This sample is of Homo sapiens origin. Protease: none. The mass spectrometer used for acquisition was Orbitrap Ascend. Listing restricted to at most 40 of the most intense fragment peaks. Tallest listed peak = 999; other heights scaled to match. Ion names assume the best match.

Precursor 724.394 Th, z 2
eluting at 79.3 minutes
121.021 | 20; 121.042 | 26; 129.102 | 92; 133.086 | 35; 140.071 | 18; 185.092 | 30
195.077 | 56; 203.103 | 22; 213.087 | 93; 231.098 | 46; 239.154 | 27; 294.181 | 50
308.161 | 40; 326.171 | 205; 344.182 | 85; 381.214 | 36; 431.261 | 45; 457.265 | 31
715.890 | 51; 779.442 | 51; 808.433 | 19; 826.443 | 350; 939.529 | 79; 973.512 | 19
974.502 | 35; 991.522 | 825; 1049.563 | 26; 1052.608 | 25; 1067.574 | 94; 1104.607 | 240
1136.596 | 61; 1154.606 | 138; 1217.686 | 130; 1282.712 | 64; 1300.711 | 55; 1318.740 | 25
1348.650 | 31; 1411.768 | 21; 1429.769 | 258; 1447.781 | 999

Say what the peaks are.
203.103,a2
213.087,b2-H2O
231.098,b2
294.181,y2
326.171,b3-H2O
344.182,b3
381.214,y3
457.265,b4
779.442,y6
973.512,y8-H2O
974.502,y8-NH3
991.522,y8
1049.563,b9-H2O
1067.574,b9
1104.607,y9
1136.596,b10-H2O
1154.606,b10
1217.686,y10
1282.712,b11
1318.740,y11
1447.781,p

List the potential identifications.
ETILPDRELSKF 0.99

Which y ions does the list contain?
y2, y3, y6, y8, y9, y10 and y11.

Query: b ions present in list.
b2, b3, b4, b9, b10 and b11.

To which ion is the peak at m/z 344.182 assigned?
The ion b3 gives the peak at m/z 344.182; it corresponds to the first 3 residues (ETI), charge 1+.